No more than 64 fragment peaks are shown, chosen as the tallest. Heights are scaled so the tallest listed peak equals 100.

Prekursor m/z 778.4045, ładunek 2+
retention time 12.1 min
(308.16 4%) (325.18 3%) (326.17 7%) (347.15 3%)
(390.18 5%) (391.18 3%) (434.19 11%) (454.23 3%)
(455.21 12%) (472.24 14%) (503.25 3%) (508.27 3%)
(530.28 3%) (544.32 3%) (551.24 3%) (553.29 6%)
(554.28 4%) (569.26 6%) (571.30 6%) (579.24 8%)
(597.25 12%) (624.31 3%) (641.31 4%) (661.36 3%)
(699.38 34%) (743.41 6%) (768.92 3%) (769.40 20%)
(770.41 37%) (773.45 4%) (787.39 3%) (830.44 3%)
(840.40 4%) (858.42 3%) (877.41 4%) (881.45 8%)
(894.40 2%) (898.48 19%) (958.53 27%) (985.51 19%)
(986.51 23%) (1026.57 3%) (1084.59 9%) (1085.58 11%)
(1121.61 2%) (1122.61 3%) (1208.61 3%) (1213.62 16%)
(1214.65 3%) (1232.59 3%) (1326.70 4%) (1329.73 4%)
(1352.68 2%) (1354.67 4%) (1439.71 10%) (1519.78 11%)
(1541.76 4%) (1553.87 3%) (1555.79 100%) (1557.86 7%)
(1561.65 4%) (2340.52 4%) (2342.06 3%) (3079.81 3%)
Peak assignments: 390.18 is y3; 503.25 is y4; 699.38 is y6; 770.41 is y7; 898.48 is y8; 985.51 is y9; 1084.59 is y10; 1213.62 is y11; 1326.70 is y12; 472.24 is b4; 571.30 is b5; 881.45 is y8-NH3; 325.18 is b3-H2O; 326.17 is b3-NH3; 454.23 is b4-H2O; 455.21 is b4-NH3; 553.29 is b5-H2O; 554.28 is b5-NH3; 641.31 is b6-NH3; 840.40 is b8-NH3; 769.40 is parent-H2O 2+; 986.51 is y9 isotope
Rank 1: QTLEVSQAPVIFSH (0.99)
Precursor error: -6.3 ppm; Matched intensity: 46%; Bonds covered: 9 of 13; Precursor neutral mass: 1554.794 Da; Order not fixed by the main ion series: Q1-T2, P9-V10, F12-H14

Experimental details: The sample originates from Mus musculus. Sample conditions: material: sperm; genotype: wild type; extract: urea lysate, trypsin digest. Protein digestion was performed with trypsin. The instrument in this experiment was timsTOF Pro.